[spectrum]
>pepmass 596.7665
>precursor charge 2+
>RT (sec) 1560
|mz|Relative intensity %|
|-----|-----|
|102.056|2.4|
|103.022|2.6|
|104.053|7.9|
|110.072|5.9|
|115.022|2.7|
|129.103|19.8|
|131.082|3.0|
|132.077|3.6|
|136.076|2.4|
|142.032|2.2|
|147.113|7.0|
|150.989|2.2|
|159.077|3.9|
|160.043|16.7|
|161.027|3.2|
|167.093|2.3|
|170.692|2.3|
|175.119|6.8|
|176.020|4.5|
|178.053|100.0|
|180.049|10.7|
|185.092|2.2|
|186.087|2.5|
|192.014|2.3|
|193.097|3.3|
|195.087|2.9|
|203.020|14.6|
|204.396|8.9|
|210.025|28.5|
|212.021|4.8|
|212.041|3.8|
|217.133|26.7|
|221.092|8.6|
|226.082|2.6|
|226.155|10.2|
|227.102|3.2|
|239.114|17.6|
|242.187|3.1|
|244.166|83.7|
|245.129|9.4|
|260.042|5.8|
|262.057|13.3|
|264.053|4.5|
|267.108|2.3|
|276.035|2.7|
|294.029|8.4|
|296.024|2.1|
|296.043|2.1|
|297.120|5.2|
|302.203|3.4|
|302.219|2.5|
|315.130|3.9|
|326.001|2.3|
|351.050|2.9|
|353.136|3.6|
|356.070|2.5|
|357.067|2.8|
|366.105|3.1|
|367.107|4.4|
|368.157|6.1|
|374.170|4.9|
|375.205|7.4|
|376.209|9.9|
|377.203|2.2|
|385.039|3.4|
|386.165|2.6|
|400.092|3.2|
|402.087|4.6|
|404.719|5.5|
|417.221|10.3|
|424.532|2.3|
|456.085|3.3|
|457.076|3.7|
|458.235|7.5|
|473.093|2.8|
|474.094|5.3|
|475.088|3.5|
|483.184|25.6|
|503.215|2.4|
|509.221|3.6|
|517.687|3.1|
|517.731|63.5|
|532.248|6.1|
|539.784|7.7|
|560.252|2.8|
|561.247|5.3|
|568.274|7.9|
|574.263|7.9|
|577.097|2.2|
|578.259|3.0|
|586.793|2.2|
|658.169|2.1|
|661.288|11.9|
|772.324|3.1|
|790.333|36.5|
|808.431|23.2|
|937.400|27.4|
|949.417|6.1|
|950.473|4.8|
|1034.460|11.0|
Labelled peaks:
immonium E	102.056
a_2	131.082
b_2	159.077
y_1	175.119
internal-PFE	374.170
y_3	417.221
internal-PFEE	503.215
y_8-NH3^2	509.221
y_8^2	517.731
y_9^2	561.247
b_6	661.288
y_6-H2O	772.324
y_6	790.333
y_7	937.400
y_8	1034.460
Proposed peptides:
1. ASPFEEDQNR (firm, 99%)
Elemental formula: C49H73N15O20 | Error: +2.4 ppm | Backbone bonds with an ion: 7 of 9 | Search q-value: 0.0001 | Source protein: Pumilio homolog 2 (PUM2, Q8TB72) | Protein's organism: Homo sapiens | Residues whose order the peaks leave open: Q8-N9

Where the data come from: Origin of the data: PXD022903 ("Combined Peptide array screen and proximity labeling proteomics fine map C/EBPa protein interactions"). The sample material stems from Homo sapiens. Sample conditions: strain: NB4; material: cells; genotype: BirA* ligase only (control); extract: neutravidin pulldown of biotinylated proteins; method: BioID, label-free DDA, Q Exactive HF-X. The sample was digested using trypsin. The fragments were produced by HCD.